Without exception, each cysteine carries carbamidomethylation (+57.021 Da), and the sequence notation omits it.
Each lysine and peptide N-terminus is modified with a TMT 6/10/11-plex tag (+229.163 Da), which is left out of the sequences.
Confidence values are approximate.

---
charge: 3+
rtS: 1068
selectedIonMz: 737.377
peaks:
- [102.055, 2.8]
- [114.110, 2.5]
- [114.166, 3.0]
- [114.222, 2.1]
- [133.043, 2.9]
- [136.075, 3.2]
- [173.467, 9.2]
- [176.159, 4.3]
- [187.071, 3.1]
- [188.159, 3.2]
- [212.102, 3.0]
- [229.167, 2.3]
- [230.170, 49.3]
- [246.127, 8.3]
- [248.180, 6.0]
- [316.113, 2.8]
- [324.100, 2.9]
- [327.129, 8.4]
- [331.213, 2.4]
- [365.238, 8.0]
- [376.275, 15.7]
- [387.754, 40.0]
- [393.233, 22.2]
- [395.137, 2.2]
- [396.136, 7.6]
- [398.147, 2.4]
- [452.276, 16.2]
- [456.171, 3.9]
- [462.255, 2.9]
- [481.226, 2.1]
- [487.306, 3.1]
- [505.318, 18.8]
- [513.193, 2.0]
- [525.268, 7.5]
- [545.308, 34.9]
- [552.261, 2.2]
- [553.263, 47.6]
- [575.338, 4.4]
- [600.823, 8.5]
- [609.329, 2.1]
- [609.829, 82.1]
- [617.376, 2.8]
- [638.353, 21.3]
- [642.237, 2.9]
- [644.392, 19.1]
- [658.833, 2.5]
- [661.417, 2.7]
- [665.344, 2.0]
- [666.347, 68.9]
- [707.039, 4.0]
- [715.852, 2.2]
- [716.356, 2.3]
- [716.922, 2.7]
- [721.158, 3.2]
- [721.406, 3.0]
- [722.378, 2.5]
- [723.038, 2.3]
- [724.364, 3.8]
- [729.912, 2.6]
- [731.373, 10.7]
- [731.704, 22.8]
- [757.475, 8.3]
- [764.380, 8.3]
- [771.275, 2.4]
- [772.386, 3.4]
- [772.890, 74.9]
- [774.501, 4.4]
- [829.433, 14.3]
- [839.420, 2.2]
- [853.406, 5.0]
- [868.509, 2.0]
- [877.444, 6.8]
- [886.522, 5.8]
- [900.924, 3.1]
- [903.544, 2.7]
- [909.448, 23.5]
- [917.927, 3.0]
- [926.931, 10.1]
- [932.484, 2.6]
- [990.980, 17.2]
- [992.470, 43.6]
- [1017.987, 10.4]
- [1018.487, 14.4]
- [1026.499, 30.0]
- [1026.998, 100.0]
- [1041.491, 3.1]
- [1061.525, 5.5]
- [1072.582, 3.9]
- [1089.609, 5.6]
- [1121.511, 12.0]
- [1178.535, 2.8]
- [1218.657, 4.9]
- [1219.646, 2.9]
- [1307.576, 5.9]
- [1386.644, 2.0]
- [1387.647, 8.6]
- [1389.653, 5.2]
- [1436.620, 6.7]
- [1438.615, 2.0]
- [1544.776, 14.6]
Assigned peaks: 102.06 -> immonium E, 133.04 -> immonium C(cam), 136.08 -> immonium Y, 187.07 -> internal EG, 212.10 -> internal PN, 230.17 -> whole tag, 316.11 -> internal EGE, 327.13 -> internal PND, 331.21 -> y(3)²⁺, 365.24 -> a(1), 376.28 -> y(1), 387.75 -> y(4)²⁺, 393.23 -> b(1), 452.28 -> y(5)²⁺, 456.17 -> internal PNDE, 487.31 -> y(2)-H2O, 505.32 -> y(2), 513.19 -> internal PNDEG, 525.27 -> a(2), 545.31 -> y(7)²⁺, 553.26 -> b(2), 600.82 -> y(8)-H2O²⁺, 609.83 -> y(8)²⁺, 638.35 -> a(3), 642.24 -> internal PNDEGE, 644.39 -> y(3)-NH3, 658.83 -> y(9)-NH3²⁺, 661.42 -> y(3), 666.35 -> b(3), 715.85 -> y(10)-NH3²⁺, 716.36 -> y(10)-NH3²⁺ iso1, 724.36 -> y(10)²⁺, 731.37 -> precursor-H2O³⁺, 731.70 -> precursor-NH3³⁺, 757.48 -> y(4)-NH3, 764.38 -> y(11)-NH3²⁺, 772.89 -> y(11)²⁺, 774.50 -> y(4), 829.43 -> y(12)²⁺, 853.41 -> b(12)²⁺, 877.44 -> b(5), 886.52 -> y(5)-NH3, 903.54 -> y(5), 909.45 -> y(13)²⁺, 917.93 -> b(13)²⁺, 992.47 -> b(6), 1072.58 -> y(7)-NH3, 1089.61 -> y(7), 1121.51 -> b(7), 1178.54 -> b(8), 1218.66 -> y(8), 1307.58 -> b(9), 1436.62 -> b(10), 1544.78 -> y(11)
What it could be:
#1 YCIPNDEGEEIREK - 99%
Chemical formula: C89[13C]8H154N22[15N]2O32S | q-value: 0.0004 | Protein: Methyltransferase domain-containing protein (CTHT_0030420, G0S3S1) | Location: 53-66 | Protein's organism: Chaetomium thermophilum | Precursor neutral mass: 2209.109 Da

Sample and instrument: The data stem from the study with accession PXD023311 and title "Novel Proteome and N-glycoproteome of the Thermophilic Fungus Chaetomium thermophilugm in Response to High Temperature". The specimen is from Thermochaetoides thermophila. Conditions of this sample: strain: CGMCC 3.17990; material: mycelium; medium: CCM medium; time: 3 days growth; temperature: 30, 50 and 55 °C mixed in one TMT set; fraction: 2. Peptides were produced with trypsin as the protease. Note that the data were acquired on Q Exactive Plus with HCD fragmentation.